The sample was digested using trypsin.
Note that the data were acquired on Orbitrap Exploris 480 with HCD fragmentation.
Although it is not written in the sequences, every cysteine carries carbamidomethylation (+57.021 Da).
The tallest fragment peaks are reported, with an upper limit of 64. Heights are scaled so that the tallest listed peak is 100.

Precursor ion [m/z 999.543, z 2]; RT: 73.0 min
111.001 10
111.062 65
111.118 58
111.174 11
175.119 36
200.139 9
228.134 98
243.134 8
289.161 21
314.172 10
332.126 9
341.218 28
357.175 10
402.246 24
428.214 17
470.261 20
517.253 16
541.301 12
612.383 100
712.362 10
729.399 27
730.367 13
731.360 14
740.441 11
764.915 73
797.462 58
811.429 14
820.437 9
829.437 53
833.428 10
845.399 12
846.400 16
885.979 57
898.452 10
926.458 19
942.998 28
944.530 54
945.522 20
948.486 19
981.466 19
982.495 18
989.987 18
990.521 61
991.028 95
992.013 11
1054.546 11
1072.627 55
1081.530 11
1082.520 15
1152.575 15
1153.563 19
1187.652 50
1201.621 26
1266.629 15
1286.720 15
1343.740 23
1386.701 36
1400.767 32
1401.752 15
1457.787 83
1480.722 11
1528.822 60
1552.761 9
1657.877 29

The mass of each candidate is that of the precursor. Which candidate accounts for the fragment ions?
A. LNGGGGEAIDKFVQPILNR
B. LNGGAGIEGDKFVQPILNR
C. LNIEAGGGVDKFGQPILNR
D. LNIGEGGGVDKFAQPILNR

The answer is LNIEAGGGVDKFGQPILNR, option C. Ion types: b and y; matched: 9 for A, 13 for B, 30 for C and 12 for D.

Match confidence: firm
Matched peaks:
175.119: y1
200.139: a2
228.134: b2
243.134: int. IE
289.161: y2
314.172: int. IEA
341.218: b3
357.175: int. NIE
402.246: y3
428.214: int. NIEA
470.261: b4
541.301: b5
612.383: y5
712.362: b8
729.399: y14²⁺
740.441: y6
764.915: y15²⁺
797.462: y7
811.429: b9
820.437: y16-H2O²⁺
829.437: y16²⁺
885.979: y17²⁺
926.458: b10
942.998: y18²⁺
944.530: y8
991.028: precursor-NH3²⁺
1054.546: b11
1072.627: y9
1187.652: y10
1201.621: b12
1286.720: y11
1343.740: y12
1386.701: b14
1400.767: y13
1457.787: y14
1528.822: y15
1657.877: y16